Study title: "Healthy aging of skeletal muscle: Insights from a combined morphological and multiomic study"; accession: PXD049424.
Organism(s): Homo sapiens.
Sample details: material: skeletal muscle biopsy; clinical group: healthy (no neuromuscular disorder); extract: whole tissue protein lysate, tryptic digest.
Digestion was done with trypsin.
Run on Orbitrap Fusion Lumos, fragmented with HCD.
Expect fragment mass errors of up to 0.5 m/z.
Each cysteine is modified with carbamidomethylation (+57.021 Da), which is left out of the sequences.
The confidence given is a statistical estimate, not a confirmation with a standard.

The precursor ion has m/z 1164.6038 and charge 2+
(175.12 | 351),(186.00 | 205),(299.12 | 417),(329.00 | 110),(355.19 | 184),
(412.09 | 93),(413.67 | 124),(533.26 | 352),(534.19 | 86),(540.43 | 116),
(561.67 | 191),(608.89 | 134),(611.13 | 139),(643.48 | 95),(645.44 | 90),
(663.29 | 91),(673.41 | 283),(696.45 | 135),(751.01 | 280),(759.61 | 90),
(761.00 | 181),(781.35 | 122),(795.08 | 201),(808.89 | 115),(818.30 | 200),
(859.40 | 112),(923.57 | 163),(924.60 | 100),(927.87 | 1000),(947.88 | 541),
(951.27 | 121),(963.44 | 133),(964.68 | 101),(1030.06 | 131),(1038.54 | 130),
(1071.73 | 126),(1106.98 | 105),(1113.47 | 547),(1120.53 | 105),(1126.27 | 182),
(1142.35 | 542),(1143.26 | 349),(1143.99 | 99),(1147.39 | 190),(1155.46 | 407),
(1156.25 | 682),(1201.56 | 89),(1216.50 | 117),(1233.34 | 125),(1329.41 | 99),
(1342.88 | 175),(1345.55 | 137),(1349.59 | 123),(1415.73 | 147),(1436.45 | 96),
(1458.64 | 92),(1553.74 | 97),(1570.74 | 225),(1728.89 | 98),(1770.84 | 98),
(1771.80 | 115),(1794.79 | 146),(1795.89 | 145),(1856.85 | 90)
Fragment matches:
y(1) 175.12
y(5) 663.29
y(13)(2+) 795.08
b(2) 186.00
b(3) 299.12
b(4) 412.09
b(5) 540.43
b(6) 611.13
b(16) 1794.79
y(12)-NH3 1458.64
y(13)-H2O 1570.74
y(15)-H2O 1770.84
y(15)-NH3 1771.80
y(7)-H2O or y(14)(2+) 859.40
precursor-H2O(2+) 1155.46
b(16)+i 1795.89
Leading candidate: ANLLQAEIEELRATLEQ[Deamidated]TER
Chance of being right: 25%
Other contenders: ANLLQAEIEELRATLEQTER picked at isotope +1, 10%; ANLLQ[Deamidated]AEIEELRATLEQTER, 5%; something unlisted, 60%